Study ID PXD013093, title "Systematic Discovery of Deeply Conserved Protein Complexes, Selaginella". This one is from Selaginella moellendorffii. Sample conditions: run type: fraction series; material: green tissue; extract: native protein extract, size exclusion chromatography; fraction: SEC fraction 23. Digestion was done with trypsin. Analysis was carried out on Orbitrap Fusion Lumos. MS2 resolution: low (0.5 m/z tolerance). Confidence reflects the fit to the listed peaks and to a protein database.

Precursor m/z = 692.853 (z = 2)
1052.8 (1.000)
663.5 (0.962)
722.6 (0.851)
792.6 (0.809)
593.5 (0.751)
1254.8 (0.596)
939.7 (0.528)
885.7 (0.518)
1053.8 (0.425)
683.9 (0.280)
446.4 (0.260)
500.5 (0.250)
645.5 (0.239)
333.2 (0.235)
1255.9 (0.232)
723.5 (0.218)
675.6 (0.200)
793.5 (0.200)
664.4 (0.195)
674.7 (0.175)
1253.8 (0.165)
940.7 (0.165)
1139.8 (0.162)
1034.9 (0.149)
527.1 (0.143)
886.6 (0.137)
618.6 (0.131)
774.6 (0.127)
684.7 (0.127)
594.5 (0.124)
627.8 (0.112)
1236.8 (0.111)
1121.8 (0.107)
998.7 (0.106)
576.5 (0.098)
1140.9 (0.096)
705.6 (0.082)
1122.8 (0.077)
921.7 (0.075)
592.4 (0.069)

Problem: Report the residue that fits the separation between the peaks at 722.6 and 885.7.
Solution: The spacing of 163.1 matches tyrosine (Y), whose residue mass is 163.1.

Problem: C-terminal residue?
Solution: Leucine or isoleucine, written L/I.

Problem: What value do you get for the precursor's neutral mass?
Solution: Evaluating 2 × (m/z − 1.00728) gives 1383.691 Da.

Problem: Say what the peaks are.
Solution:
m/z 333.2: y3
m/z 446.4: y4
m/z 593.5: y5
m/z 722.6: y6
m/z 885.7: y7
m/z 998.7: y8
m/z 500.5: b5
m/z 663.5: b6
m/z 792.6: b7
m/z 939.7: b8
m/z 1052.8: b9
m/z 1139.8: b10
m/z 1253.8: b11
m/z 576.5: y5-NH3
m/z 705.6: y6-NH3
m/z 645.5: b6-H2O
m/z 774.6: b7-H2O
m/z 921.7: b8-H2O
m/z 1121.8: b10-H2O
m/z 1236.8: b11-NH3
m/z 683.9: prec-H2O 2+
m/z 594.5: y5 isotope
m/z 664.4: b6 isotope
m/z 723.5: y6 isotope
m/z 793.5: b7 isotope
m/z 886.6: y7 isotope
m/z 940.7: b8 isotope
m/z 1053.8: b9 isotope
m/z 1122.8: b10-H2O isotope
m/z 1140.9: b10 isotope

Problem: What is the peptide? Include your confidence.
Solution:
1) VASELYEFLSNL - very strong, 99%

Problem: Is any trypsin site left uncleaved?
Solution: None.

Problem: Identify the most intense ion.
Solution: m/z: 1052.8 | Ion: b9 | Description: the first 9 residues (VASELYEFL), charge 1+

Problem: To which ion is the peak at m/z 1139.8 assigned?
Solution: Peak m/z 1139.8 -> b10: the first 10 residues (VASELYEFLS), charge 1+.